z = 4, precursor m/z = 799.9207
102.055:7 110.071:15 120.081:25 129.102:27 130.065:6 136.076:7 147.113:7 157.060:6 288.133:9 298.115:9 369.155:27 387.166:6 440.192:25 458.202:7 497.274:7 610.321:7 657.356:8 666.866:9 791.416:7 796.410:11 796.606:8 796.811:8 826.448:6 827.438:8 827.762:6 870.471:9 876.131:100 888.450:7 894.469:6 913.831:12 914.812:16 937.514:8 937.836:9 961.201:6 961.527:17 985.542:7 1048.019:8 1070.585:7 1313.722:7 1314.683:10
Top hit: EWAAIPEFLGLKEAELHISDAVRAMGSKK
Estimated probability: 0.90
Other possibilities: none
Elemental formula: C144H230N38O42S; Error: -6.7 ppm; Intensity explained: 67%; Bond coverage: 7 of 28; Protein match: Sel1 domain protein repeat-containing protein (Amuc_1976, B2UNS3); Order taken from the database: E1-W2, P6-L9, G10-L11, K12-K28
What each peak is: a1 (102.055); imm H (110.071); imm F (120.081); y1-H2O (129.102); y1 (147.113); a2 (288.133); b2-H2O (298.115); b3-H2O (369.155); b3 (387.166); b4-H2O (440.192); b4 (458.202); y18^3 (657.356); y24^3 (876.131); y25^3 (913.831); y26^3 (937.514); y27^3 (961.201); y27^3 isotope (961.527); y18^2 (985.542); y20^2 (1070.585); y24^2 (1313.722)

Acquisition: Sample organism: Akkermansia muciniphila ATCC BAA-835. Sample details: strain: MucT (ATCC BAA-835); material: cells; medium: basal medium; treatment: vehicle control; time: 21 h. enzyme=trypsin. Spectra were acquired by HCD fragmentation; the instrument was Orbitrap Exploris 480.